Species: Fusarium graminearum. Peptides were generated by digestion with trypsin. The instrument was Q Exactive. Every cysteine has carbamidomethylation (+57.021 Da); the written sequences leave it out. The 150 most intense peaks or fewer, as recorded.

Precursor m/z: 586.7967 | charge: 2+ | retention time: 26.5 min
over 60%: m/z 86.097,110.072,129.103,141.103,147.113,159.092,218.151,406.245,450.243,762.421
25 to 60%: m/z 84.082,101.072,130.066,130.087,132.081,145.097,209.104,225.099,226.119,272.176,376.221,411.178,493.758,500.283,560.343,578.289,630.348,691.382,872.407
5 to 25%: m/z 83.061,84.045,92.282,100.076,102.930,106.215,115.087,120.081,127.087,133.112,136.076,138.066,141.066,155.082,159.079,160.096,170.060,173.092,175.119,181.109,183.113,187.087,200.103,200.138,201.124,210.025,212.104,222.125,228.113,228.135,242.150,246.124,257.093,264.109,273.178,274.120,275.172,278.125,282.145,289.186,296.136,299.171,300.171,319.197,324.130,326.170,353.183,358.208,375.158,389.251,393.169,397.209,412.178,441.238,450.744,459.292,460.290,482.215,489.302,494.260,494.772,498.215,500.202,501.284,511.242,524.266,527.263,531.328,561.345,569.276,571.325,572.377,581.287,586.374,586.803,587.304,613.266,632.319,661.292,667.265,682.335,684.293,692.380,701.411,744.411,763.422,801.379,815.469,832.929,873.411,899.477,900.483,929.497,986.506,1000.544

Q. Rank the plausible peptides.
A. {"WSHAMAIGTAK": "99%"}

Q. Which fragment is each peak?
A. 84.082 imm K-NH3, 86.097 imm L/I, 110.072 imm H, 129.103 y1-H2O, 130.087 y1-NH3, 145.097 int TA-CO, 147.113 y1, 155.082 int TA-H2O, 159.092 imm W, 160.096 imm W isotope, 173.092 int TA, 181.109 int HA-CO, 200.138 y2-H2O, 201.124 y2-NH3, 209.104 int HA, 218.151 y2, 225.099 int SH, 242.150 int AIG, 246.124 a2, 274.120 b2, 278.125 int SHA-H2O, 296.136 int SHA, 319.197 y3, 358.208 y4-H2O, 376.221 y4, 393.169 b3-H2O, 411.178 b3, 412.178 b3 isotope, 441.238 y9-H2O++, 450.243 y9++, 450.744 y9++ isotope, 482.215 b4, 489.302 y5, 493.758 y10++, 494.260 y10++ isotope, 560.343 y6, 561.345 y6 isotope, 578.289 parent-NH3++, 586.803 parent++, 587.304 parent++ isotope, 613.266 b5, 684.293 b6, 691.382 y7, 692.380 y7 isotope, 744.411 y8-H2O, 762.421 y8, 763.422 y8 isotope, 899.477 y9, 900.483 y9 isotope, 986.506 y10